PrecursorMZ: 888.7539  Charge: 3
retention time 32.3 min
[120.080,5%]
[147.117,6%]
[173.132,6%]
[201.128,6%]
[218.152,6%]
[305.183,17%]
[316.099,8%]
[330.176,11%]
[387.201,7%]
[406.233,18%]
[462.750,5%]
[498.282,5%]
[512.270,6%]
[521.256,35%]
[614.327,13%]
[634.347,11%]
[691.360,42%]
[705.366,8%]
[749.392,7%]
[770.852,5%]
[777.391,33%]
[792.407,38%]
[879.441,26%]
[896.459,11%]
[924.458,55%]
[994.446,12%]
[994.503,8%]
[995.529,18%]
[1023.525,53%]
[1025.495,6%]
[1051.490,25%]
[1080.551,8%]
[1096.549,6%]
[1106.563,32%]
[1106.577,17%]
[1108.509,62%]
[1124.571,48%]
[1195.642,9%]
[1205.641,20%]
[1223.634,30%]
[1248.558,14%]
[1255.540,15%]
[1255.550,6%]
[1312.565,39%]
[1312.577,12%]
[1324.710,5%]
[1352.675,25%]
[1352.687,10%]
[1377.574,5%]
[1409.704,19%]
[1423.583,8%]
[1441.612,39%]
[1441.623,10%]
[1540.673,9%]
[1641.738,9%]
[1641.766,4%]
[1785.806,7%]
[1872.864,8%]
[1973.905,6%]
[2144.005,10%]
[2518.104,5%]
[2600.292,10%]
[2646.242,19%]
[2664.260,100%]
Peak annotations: 218.152 [y2]; 305.183 [y3]; 406.233 [y4]; 521.256 [y5]; 634.347 [y6]; 691.360 [y7]; 792.407 [y8]; 879.441 [y9]; 1051.490 [y11]; 1108.509 [y12]; 1255.550 [y13]; 1312.565 [y14]; 1441.612 [y15]; 1540.673 [y16]; 770.852 [y16²⁺]; 1641.738 [y17]; 614.327 [b6]; 777.391 [b7]; 924.458 [b8]; 1023.525 [b9]; 512.270 [b9²⁺]; 1124.571 [b10]; 1223.634 [b11]; 1352.687 [b12]; 1409.704 [b13]; 705.366 [b13²⁺]; 1785.806 [b17]; 1872.864 [b18]; 1973.905 [b19]; 2144.005 [b21]; 2518.104 [b25]; 1423.583 [y15-H2O]; 1106.563 [b10-H2O]; 1205.641 [b11-H2O]; 749.392 [a7]; 896.459 [a8]; 995.529 [a9]; 1195.642 [a11]; 2664.260 [precursor]; 120.080 [Imm-F]
Proposed sequence: AVSREAYFVTVEGM(ox)GGDSTGLDTSAK, 99%
Molecular formula: C112H178N30O43S
Precursor mass error: +0.5 ppm
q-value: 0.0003
Precursor neutral mass: 2663.240 Da
Stretches of unproven order: A1-A6, G16-D17

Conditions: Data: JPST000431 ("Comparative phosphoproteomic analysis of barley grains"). Recorded for this sample: organism: Hordeum vulgare; material: seed embryo; extract: phosphopeptide enrichment (HAMMOC). The digesting enzyme was trypsin. The instrument was TripleTOF 5600.